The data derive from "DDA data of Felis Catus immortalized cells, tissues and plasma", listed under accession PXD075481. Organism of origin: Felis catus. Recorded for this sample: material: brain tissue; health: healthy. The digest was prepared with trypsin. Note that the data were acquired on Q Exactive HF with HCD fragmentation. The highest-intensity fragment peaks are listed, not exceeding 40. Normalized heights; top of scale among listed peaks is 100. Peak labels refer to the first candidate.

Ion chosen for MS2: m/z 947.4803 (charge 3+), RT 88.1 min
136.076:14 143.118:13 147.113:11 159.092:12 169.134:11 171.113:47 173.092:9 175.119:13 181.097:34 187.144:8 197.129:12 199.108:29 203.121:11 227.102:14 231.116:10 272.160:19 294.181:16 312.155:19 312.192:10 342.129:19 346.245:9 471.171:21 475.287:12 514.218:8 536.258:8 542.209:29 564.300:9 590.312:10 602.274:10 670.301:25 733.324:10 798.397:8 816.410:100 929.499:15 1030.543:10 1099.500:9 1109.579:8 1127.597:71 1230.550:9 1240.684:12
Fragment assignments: 147.113 y1 +K; 346.245 y3 +AK; 475.287 y4 +E; 590.312 y5 +D; 816.410 y7 +PE; 929.499 y8 +I; 1030.543 y9 +T; 1127.597 y10 +P; 564.300 y10(2+); 1240.684 y11 +L; 171.113 b2 +VA; 272.160 b3 +T; 798.397 y7-H2O; 1109.579 y10-H2O; 143.118 a2; 169.134 int PV-CO; 173.092 int AT; 181.097 int TP-H2O; 197.129 int PV; 199.108 int TP; 203.121 int VM-CO; 227.102 int PE; 231.116 int VM; 294.181 int LPT-H2O; 312.155 int PVD; 312.192 int LPT; 342.129 int PED; 471.171 int PEDE; 542.209 int PEDEA; 670.301 int PEDEAK; 159.092 immonium W
First choice: VATPVDWKDGDSVMVLPTIPEDEAKK (good, 90%)
PTMs: none | Elemental formula: C126H202N30O42S | Monoisotopic mass: 2839.4314 Da | Share of listed intensity explained: 88% | Bonds covered: 11 of 25 | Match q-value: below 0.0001 | Protein: Peroxiredoxin-6 (PRDX6, A0ABI7WE97) | Taxon: Felis catus | Measured neutral mass: 2839.419 Da